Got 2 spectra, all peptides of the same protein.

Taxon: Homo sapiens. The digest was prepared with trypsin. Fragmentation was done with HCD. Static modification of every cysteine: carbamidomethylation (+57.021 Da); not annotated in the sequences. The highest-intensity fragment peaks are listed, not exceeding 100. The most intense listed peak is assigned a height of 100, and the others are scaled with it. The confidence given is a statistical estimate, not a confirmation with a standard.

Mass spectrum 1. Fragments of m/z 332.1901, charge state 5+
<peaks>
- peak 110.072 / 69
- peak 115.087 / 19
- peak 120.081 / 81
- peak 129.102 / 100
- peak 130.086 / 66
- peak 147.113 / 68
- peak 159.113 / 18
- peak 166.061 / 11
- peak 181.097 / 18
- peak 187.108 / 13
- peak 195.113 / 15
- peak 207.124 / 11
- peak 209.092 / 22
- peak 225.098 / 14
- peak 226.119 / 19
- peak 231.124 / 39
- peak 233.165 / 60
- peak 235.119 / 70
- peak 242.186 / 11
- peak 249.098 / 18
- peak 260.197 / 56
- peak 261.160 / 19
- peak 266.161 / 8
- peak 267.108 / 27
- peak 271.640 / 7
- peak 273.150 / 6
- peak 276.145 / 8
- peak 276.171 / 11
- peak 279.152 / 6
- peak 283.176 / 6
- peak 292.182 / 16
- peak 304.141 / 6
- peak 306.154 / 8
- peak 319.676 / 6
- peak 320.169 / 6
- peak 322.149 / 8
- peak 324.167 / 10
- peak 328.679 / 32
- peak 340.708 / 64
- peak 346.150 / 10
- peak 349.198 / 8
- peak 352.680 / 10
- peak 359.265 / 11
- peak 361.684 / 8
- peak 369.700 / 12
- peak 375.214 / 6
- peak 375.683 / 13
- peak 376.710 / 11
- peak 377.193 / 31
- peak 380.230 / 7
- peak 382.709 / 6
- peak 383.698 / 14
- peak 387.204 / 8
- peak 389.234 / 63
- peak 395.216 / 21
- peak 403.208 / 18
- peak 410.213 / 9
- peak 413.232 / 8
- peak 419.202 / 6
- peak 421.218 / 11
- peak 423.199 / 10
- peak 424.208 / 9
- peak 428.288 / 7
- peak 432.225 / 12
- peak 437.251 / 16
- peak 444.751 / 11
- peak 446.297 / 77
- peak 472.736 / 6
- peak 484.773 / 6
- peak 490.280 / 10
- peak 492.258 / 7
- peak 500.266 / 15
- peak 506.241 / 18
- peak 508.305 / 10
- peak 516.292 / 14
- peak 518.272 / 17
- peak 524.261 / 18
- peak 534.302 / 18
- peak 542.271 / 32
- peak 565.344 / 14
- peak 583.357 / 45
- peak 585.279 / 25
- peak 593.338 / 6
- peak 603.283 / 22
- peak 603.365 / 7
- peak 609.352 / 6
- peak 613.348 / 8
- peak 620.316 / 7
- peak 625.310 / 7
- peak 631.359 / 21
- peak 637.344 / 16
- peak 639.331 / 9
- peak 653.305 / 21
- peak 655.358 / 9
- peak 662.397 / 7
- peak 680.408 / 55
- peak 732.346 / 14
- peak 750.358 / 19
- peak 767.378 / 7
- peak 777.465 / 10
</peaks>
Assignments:
y1: 147.113
y2: 260.197
y3: 359.265
y4: 446.297
y5: 583.357
y5 2+: 292.182
y6: 680.408
y6 2+: 340.708
y7: 777.465
y7 2+: 389.234
b2: 261.160
b5: 655.358
b6 2+: 376.710
y1-H2O: 129.102
y1-NH3: 130.086
y2-H2O: 242.186
y4-H2O: 428.288
y5-H2O: 565.344
y5-H2O 2+: 283.176
y6-H2O: 662.397
y7-H2O 2+: 380.230
y8-NH3 2+: 444.751
b4-H2O: 508.305
b5-H2O: 637.344
b7-NH3 2+: 432.225
a2: 233.165
int SV-CO: 159.113
int SV: 187.108
int PP: 195.113
int PH-CO: 207.124
int HS: 225.098
int PQ: 226.119
int PH: 235.119
int HE-H2O: 249.098
int KH: 266.161
int HE: 267.108
int FK: 276.171
int PHS-H2O: 304.141
int HSV-H2O: 306.154
int PHS: 322.149
int HSV: 324.167
int FKH: 413.232
int PPHS: 419.202
int PHSV: 421.218
int HSVL: 437.251
int KHEP: 492.258
int PPHSV: 518.272
int PHSVL: 534.302
int FKHE: 542.271
int PPHSVL: 631.359
imm H: 110.072
imm F: 120.081
Candidate peptides:
#1 IFKHEPQPPHSVLK - 0.99

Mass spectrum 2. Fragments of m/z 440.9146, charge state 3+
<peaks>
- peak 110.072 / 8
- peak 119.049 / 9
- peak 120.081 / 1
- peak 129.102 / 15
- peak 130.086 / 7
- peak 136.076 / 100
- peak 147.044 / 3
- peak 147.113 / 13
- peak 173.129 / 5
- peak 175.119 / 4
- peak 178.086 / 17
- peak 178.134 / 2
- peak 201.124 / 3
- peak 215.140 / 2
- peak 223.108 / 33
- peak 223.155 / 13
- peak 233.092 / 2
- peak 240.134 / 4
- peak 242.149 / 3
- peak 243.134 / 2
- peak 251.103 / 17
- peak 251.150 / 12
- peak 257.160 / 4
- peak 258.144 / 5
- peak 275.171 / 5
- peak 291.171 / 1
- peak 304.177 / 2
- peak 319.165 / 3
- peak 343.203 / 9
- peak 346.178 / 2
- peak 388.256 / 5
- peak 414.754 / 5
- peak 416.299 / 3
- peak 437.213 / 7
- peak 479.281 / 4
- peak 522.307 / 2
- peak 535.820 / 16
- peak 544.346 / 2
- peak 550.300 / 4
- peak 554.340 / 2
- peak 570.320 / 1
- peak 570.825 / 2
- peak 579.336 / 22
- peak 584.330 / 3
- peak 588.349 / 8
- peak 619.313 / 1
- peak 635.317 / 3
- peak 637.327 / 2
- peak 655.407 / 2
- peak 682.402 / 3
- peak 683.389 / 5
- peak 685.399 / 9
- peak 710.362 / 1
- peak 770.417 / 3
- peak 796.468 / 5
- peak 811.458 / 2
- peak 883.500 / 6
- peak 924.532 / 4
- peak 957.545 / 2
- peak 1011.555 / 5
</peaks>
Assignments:
y1: 147.113
y2: 275.171
y3: 388.256
y5: 544.346
y7 2+: 414.754
y8: 957.545
y8 2+: 479.281
y9 2+: 535.820
y10 2+: 579.336
b2: 251.103
y1-H2O: 129.102
y1-NH3: 130.086
y2-H2O: 257.160
y2-NH3: 258.144
y10-NH3 2+: 570.825
b2-H2O: 233.092
b3-H2O: 346.178
a2: 223.108
int SL-CO: 173.129
int SL: 201.124
int LE-CO: 215.140
int LQ: 242.149
int LE: 243.134
imm Y: 136.076
Candidate peptides:
#1 YSLEQRGVLQK - 0.99

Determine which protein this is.
NCK-interacting protein with SH3 domain (NCKIPSD, Q9NZQ3).

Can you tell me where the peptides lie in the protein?
YSLEQRGVLQK (85-95), IFKHEPQPPHSVLK (603-616).

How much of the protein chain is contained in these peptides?
Coverage: 25 of 722 residues, 3%.